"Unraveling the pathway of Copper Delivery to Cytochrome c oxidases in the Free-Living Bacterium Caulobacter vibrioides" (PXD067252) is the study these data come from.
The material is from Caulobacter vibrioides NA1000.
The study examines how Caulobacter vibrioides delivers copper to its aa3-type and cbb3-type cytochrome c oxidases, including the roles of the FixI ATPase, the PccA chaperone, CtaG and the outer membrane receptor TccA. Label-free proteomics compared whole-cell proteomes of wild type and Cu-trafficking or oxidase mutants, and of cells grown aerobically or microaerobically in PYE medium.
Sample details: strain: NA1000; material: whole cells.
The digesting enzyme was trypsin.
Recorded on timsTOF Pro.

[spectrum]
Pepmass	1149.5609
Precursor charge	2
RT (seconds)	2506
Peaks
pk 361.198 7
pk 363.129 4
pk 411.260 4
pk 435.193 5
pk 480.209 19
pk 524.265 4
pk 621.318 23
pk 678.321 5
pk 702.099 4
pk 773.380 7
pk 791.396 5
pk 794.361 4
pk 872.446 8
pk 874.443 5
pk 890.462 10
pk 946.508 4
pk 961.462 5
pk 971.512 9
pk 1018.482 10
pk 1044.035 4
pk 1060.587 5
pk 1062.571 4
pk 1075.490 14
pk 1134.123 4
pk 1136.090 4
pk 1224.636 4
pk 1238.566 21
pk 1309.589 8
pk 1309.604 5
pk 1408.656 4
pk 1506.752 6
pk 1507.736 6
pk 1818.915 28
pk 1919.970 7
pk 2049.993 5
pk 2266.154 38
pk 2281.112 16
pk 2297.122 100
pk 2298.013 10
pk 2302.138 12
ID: TNYTPTLVVAYGGPAGDPYWR (99%)
Mods: none
Molecular formula: C107H152N26O31
Cleavages seen: 13 of 20
Species: Caulobacter vibrioides
Peak annotations:
ion	m/z
y2	361.198
int. PTLV	411.260
b4	480.209
y3	524.265
y4	621.318
b6	678.321
b7-H2O	773.380
b7	791.396
b8-H2O	872.446
b8	890.462
y8	961.462
b9-H2O	971.512
y9	1018.482
b10	1060.587
y10	1075.490
y11	1238.566
y12	1309.589
y13	1408.656
y14	1507.736
y17	1818.915
y18	1919.970